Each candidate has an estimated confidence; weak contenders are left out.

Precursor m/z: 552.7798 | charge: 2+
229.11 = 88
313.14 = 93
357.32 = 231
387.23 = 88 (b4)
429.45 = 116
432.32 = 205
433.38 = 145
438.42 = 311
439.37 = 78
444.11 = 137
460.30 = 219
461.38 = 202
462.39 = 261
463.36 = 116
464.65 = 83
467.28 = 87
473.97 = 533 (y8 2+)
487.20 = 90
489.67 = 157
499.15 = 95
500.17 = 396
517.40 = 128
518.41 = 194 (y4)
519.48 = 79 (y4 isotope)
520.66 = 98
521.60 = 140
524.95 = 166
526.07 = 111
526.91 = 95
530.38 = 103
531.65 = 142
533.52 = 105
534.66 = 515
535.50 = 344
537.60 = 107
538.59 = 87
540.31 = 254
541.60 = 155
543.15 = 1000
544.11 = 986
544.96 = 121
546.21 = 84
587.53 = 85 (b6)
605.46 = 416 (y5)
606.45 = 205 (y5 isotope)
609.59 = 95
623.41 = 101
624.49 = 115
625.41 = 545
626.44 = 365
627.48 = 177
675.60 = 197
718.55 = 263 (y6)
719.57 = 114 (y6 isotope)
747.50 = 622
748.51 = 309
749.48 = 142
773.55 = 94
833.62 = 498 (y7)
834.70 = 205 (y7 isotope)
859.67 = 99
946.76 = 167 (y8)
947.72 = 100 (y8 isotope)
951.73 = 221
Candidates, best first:
- SALDLSNQEK [confident]
Elemental formula: C45H77N13O19
Calculated mass: 1103.5459 Da
Precursor error: -0.7 ppm
Intensity explained: 21%
Cleavages seen: 5 of 9
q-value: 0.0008
Order not shown by the fragments: S1-A2, N7-K10

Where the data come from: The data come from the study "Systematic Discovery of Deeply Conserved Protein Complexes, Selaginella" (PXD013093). The sample is from Selaginella moellendorffii. Experimental condition: run type: fraction series; material: green tissue; extract: native protein extract, size exclusion chromatography; fraction: SEC fraction 04. Digestion enzyme: trypsin. Acquisition was done on Orbitrap Fusion Lumos. Low-resolution MS/MS; allow 0.5 m/z on fragment masses.